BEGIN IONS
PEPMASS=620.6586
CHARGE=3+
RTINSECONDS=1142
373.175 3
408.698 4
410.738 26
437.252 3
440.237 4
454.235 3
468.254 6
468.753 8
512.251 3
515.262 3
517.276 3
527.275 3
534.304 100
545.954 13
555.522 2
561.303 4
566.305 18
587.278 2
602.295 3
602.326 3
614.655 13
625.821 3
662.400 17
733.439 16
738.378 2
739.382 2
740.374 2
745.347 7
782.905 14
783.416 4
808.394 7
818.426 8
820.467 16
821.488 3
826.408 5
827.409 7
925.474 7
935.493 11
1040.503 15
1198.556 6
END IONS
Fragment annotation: 437.252 is y3 +RVY | 534.304 is y4 +P | 662.400 is y5 +K | 733.439 is y6 +A | 820.467 is y7 +S | 410.738 is y7++ | 935.493 is y8 +D | 468.254 is y8++ | 561.303 is y10++ +SV | 625.821 is y11++ +E | 782.905 is y14++ +GTR | 818.426 is y15++ +A | 545.954 is y15+++ | 454.235 is b5 | 739.382 is b7 +RE | 826.408 is b8 +S | 925.474 is b9 +V | 1040.503 is b10 +D | 1198.556 is b12 +SA | 517.276 is y4-NH3 | 808.394 is b8-H2O | 614.655 is precursor-H2O+++ | 373.175 is internal-VDSA
First choice: [Gln->pyro-Glu]-QLAGTRESVDSAKPRVY (confident, 99%)
Modified residues: cyclisation to pyroglutamate on the N-terminus; Calculated monoisotopic mass: 1858.9537 Da; Intensity explained: 80%; Bonds covered: 12 of 16; From protein: Vasopressin-neurophysin 2-copeptin (Avp, P35455); Position in protein: 152-168; Protein's organism: Mus musculus; Neutral mass: 1858.954 Da

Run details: The specimen is from Mus musculus. These are peptides measured without any protease digest. The data come from timsTOF HT.